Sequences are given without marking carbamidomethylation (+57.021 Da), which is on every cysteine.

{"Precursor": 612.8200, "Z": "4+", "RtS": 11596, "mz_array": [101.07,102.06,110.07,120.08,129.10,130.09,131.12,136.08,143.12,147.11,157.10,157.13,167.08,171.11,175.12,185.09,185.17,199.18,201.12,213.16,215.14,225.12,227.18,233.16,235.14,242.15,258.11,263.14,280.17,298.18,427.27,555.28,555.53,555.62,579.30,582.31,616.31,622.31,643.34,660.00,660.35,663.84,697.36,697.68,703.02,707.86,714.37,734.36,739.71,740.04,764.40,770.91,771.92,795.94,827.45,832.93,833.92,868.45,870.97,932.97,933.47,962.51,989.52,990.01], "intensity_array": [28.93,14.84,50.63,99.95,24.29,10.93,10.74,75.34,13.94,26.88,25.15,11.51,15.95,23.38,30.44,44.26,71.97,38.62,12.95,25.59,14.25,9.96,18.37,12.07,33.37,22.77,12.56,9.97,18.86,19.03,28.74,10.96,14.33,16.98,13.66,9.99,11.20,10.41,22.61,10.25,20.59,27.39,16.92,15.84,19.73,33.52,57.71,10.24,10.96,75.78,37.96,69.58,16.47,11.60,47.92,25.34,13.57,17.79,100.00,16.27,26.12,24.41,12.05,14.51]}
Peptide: VLQ(+0.98)EIEAHIEGMEDLQAPLRR
Match probability: 70%
Runners-up: VLQEIEAHIEGMEDLQAPLRR isolated at M+1 - 25%
From protein: Rho guanine nucleotide exchange factor 17 (ARHGEF17, Q96PE2)
Species: Homo sapiens
Measured neutral mass: 2447.251 Da
Peak identities (top candidate): immonium Q (101.07) | immonium E (102.06) | immonium H (110.07) | y1 (175.12) | a2 (185.17) | b2 (213.16) | y7^2 (427.27) | y14^3 (555.62) | y15^3 (579.30) | b10^2 (582.31) | y16^3 (622.31) | y11^2 (643.34) | y17^3 (660.00) | y17^3+i (660.35) | y18^3 (703.02) | y12^2 (707.86) | y13^2 (764.40) | y14^2 (832.93) | y15^2 (868.45) | y16^2 (932.97) | y16^2+i (933.47) | y17^2 (989.52)

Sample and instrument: The sample was sourced from Homo sapiens. Tandem mass spectra were obtained by HCD.